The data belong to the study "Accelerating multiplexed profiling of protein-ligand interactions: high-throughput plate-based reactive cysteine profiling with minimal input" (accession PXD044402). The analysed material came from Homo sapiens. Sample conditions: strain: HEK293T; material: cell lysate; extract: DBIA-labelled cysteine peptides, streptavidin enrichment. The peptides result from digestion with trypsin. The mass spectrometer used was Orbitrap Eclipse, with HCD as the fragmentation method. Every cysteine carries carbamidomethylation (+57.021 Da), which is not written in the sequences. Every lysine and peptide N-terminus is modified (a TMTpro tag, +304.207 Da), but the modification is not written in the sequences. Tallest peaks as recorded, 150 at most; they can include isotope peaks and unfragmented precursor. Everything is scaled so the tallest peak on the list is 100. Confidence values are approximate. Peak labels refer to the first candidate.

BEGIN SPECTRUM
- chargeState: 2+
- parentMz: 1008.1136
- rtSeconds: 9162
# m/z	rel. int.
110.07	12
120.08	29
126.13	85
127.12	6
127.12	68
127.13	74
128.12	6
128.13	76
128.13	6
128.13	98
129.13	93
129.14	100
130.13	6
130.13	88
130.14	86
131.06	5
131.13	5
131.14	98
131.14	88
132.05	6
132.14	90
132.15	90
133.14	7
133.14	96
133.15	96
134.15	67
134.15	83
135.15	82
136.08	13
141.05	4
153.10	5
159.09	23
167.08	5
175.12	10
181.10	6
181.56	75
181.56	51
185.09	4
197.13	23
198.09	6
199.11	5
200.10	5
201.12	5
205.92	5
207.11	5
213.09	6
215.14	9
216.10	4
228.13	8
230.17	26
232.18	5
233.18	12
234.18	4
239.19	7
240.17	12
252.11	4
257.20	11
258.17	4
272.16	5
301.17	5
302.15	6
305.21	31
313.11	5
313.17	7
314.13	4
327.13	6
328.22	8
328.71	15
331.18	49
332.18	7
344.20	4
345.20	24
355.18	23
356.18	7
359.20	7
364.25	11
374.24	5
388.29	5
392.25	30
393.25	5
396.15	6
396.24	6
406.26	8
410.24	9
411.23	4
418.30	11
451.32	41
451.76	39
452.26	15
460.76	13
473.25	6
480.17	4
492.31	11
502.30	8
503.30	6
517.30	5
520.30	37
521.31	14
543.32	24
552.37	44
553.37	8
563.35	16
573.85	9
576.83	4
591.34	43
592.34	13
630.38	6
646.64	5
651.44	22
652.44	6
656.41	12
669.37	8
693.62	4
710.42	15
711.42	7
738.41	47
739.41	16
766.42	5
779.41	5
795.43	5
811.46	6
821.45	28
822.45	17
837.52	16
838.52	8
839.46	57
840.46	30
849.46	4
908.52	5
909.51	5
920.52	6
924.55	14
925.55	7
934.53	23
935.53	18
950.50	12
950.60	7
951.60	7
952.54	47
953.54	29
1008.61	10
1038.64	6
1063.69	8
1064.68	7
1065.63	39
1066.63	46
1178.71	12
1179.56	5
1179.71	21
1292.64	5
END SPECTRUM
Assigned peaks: 451.32 y1 +K | 552.37 y2 +T | 651.44 y3 +V | 837.52 y4 +W | 950.60 y5 +L | 1063.69 y6 +L | 392.25 b1 +S | 520.30 b2 +Q | 591.34 b3 +A | 738.41 b4 +F | 839.46 b5 +T | 952.54 b6 +L | 1065.63 b7 +L | 1178.71 b8 +L | 502.30 b2-18 | 821.45 b5-18 | 934.53 b6-18 | 364.25 a1 | 492.31 a2 | 563.35 a3 | 710.42 a4 | 811.46 a5 | 924.55 a6 | 197.13 int TL-18 | 200.10 int QA | 201.12 int VT | 215.14 int TL | 328.22 int TLL | 120.08 imm F | 159.09 imm W | 305.21 tag ion | 126.13 reporter | 127.12 reporter | 127.12 reporter | 127.13 reporter | 128.12 reporter | 128.13 reporter | 128.13 reporter | 128.13 reporter | 129.13 reporter | 129.14 reporter | 130.13 reporter | 130.13 reporter | 130.14 reporter | 131.13 reporter | 131.14 reporter | 131.14 reporter | 132.14 reporter | 132.15 reporter | 133.14 reporter | 133.14 reporter | 133.15 reporter | 134.15 reporter | 134.15 reporter | 135.15 reporter | 393.25 b1 13C | 503.30 b2-18 13C | 521.31 b2 13C | 553.37 y2 13C | 592.34 b3 13C | 652.44 y3 13C | 711.42 a4 13C | 739.41 b4 13C | 822.45 b5-18 13C | 838.52 y4 13C | 840.46 b5 13C | 925.55 a6 13C | 935.53 b6-18 13C | 951.60 y5 13C | 953.54 b6 13C | 1066.63 b7 13C
Possible identities:
* SQAFTLLLWVTK | almost certain, 99%
Mods: only the fixed ones | Chemical formula: C84[13C]14H157N17[15N]4O23 | Calculated mass: 2014.2112 Da | Intensity explained: 76% | Source protein: MMS19 nucleotide excision repair protein homolog (MMS19, Q96T76) | Protein positions: 796-807 | Protein's organism: Homo sapiens | Precursor neutral mass: 2014.213 Da | Order not shown by the fragments: none